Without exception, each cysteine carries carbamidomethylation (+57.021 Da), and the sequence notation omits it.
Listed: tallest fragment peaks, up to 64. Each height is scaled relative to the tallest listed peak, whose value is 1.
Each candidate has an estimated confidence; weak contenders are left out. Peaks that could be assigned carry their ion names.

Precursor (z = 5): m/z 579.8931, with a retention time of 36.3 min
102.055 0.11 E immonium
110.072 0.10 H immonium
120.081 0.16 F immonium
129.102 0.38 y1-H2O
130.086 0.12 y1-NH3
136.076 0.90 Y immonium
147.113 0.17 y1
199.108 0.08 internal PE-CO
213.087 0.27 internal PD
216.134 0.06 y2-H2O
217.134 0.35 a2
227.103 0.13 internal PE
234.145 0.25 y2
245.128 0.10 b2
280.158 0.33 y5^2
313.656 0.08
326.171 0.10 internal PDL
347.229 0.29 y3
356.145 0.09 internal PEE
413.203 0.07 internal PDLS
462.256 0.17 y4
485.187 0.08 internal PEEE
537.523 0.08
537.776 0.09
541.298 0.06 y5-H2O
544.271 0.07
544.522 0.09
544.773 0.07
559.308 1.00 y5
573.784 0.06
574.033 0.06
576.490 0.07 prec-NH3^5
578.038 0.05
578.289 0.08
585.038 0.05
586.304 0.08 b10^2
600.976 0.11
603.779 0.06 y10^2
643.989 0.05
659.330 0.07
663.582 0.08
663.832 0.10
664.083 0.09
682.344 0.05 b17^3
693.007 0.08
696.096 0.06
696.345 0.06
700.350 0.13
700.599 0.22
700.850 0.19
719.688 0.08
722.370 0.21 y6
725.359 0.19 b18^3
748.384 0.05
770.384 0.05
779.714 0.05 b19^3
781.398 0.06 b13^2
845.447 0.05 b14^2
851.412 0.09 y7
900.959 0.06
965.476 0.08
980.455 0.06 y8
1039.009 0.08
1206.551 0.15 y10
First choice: PFGNTHNKFKLNYKPEEEYPDLSK 99%
PTMs: none
Chemical formula: C133H195N33O40
Theoretical neutral mass: 2894.4239 Da
Precursor error: +1.8 ppm
Bond coverage: 12 of 23
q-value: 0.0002
Source protein: Creatine kinase M-type (CKM, P06732)
Taxon: Homo sapiens
Observed mass: 2894.429 Da
Stretches of unproven order: P1-F2, G3-K10, L11-Y13, P15-E16

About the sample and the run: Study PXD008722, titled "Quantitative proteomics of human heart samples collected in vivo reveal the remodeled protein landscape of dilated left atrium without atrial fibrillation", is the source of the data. Sample species: Homo sapiens. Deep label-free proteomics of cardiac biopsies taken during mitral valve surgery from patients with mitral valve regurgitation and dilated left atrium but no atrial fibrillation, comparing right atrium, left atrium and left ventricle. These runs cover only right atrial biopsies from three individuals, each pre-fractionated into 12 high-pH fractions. Experimental condition: material: right atrium biopsy; clinical group: mitral valve regurgitation; fraction: 1. The sample was digested using trypsin. The spectra come from Q Exactive, and fragmentation was by HCD.